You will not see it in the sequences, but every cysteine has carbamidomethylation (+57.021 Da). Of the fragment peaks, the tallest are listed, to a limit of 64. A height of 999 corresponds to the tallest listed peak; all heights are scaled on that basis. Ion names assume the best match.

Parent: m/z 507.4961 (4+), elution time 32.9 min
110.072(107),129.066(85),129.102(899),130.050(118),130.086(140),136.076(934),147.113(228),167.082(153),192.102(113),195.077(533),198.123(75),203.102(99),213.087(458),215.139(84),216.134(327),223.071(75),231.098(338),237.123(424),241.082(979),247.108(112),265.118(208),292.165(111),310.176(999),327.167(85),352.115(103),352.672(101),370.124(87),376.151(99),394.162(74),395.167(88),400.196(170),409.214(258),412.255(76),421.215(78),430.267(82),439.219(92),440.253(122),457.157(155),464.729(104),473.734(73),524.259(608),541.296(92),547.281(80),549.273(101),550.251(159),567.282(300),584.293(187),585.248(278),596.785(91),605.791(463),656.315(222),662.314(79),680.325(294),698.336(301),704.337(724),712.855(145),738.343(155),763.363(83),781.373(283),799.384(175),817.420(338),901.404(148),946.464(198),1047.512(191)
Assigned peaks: 147.113 is y1, 310.176 is y2, 439.219 is y3, 567.282 is y4, 704.337 is y5, 352.672 is y5(2+), 817.420 is y6, 409.214 is y6(2+), 946.464 is y7, 473.734 is y7(2+), 1047.512 is y8, 524.259 is y8(2+), 605.791 is y9(2+), 656.315 is y10(2+), 712.855 is y11(2+), 547.281 is y13(3+), 662.314 is b11(2+), 129.102 is y1-H2O, 130.086 is y1-NH3, 292.165 is y2-H2O, 549.273 is y4-H2O, 550.251 is y4-NH3, 464.729 is y7-H2O(2+), 596.785 is y9-H2O(2+), 241.082 is b2-H2O, 370.124 is b3-H2O, 457.157 is b4-H2O, 585.248 is b5-H2O, 698.336 is b6-H2O, 799.384 is b7-H2O, 400.196 is b7-H2O(2+), 231.098 is a2, 198.123 is int(SK-H2O), 215.139 is int(LT), 216.134 is int(SK), 237.123 is int(TY-CO), 247.108 is int(TY-H2O), 265.118 is int(TY), 376.151 is int(YTE-H2O), 394.162 is int(YTE), 395.167 is int(HQE), 430.267 is int(SKLT), 110.072 is Imm-H, 136.076 is Imm-Y
Peptide: EEESKLTYTEIHQEYK - very high, 99%
Theoretical neutral mass: 2025.9531 Da | Precursor error: +1.1 ppm | Organism: Homo sapiens | Observed mass: 2025.955 Da

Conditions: organism=Homo sapiens. Peptides were fragmented with HCD.